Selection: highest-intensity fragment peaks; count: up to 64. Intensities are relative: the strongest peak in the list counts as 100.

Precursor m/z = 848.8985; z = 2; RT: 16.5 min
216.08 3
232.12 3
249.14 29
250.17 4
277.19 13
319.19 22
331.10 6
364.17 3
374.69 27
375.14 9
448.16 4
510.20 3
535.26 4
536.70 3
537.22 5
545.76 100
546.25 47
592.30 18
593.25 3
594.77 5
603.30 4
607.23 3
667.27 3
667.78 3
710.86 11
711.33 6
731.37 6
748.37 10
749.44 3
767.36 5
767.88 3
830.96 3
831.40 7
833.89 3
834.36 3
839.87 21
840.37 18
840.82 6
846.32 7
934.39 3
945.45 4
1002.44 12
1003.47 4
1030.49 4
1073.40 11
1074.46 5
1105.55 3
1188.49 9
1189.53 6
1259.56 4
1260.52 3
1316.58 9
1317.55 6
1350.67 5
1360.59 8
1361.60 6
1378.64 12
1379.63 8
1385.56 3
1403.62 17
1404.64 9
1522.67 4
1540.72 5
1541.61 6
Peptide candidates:
1. YLSGADAGVDRGSESGR: 0.99
PTMs: none
Molecular formula: C68H109N23O28
Calculated mass: 1695.7812 Da
Precursor error: +0.7 ppm
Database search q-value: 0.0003
Protein match: BUD13 homolog (BUD13, Q9BRD0)
Position in protein: 16-32
Species: Homo sapiens
Ion assignments: 232.12 = y2 | 249.14 = a2 | 277.19 = b2 | 319.19 = y3 | 364.17 = b3 | 448.16 = y4 | 510.20 = y10++ | 535.26 = y5 | 545.76 = y11++ | 592.30 = y6 | 593.25 = y6 13C | 603.30 = y12++ | 607.23 = b6 | 667.27 = y14++ | 710.86 = y15++ | 731.37 = y7-NH3 | 748.37 = y7 | 749.44 = y7 13C | 767.36 = y16++ | 834.36 = b9 | 839.87 = precursor-H2O++ | 846.32 = y8-NH3 | 945.45 = y9-NH3 | 1002.44 = y10-NH3 | 1003.47 = y10-NH3 13C | 1105.55 = b11 | 1188.49 = y12-NH3 | 1189.53 = y12-NH3 13C | 1259.56 = y13-NH3 | 1260.52 = y13-NH3 13C | 1316.58 = y14-NH3 | 1317.55 = y14-NH3 13C | 1350.67 = a14 | 1360.59 = b14-H2O | 1378.64 = b14 | 1379.63 = b14 13C | 1403.62 = y15-NH3 | 1404.64 = y15-NH3 13C | 1522.67 = b16

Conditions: Species of origin: Homo sapiens. Recorded for this sample: strain: HEK293A; material: cells; genotype: co-transfected NTD-RRP1B and CTD-PP1g split TurboID; treatment: biotin labeling; time: 4 h biotin labeling; extract: streptavidin affinity purification, on-bead digestion. The proteins had been digested by trypsin. The measurements used LTQ Orbitrap as the mass spectrometer and HCD for fragmentation. Fragment tolerance: 0.5 m/z.